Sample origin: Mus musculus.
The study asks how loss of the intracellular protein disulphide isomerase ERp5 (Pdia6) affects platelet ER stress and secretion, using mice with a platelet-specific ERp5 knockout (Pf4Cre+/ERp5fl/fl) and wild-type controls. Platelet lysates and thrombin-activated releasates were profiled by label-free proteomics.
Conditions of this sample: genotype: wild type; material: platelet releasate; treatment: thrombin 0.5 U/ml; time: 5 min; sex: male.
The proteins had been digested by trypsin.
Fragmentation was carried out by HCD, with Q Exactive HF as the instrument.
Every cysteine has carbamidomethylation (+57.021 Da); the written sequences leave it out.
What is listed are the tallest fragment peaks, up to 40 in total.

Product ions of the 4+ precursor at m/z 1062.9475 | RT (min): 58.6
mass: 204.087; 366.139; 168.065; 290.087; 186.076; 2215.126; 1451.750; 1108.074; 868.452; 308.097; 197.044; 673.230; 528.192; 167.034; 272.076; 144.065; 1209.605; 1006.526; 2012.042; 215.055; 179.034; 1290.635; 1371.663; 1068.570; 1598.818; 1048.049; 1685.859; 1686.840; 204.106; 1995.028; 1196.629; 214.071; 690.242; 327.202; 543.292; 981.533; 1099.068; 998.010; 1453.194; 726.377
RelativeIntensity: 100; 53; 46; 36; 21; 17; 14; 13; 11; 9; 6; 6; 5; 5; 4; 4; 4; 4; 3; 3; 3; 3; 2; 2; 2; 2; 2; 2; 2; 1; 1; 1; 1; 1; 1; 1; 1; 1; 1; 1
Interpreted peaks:
y8 868.452
y9 981.533
y10 1068.570
y11 1196.629
y14 1451.750
y14++ 726.377
y15 1598.818
y16 1685.859
b3 327.202
b5-H2O 543.292
HexNAc fragment oxonium 144.065
HexNAc-2H2O oxonium 168.065
HexNAc-H2O oxonium 186.076
HexNAc oxonium 204.087
NeuGc-H2O oxonium 290.087
NeuGc oxonium 308.097
HexHexNAc oxonium 366.139
Hex2HexNAc oxonium 528.192
Y0++ 1006.526
Y1++ 1108.074
Y2++ 1209.605
Y3++ 1290.635
Y4++ 1371.663
Y0 2012.042
Y1 2215.126
Candidate peptides:
* VNLSFPSAQSLPASDTHLK carrying about 2237 Da of N-glycan of unsettled composition (very likely, 90%)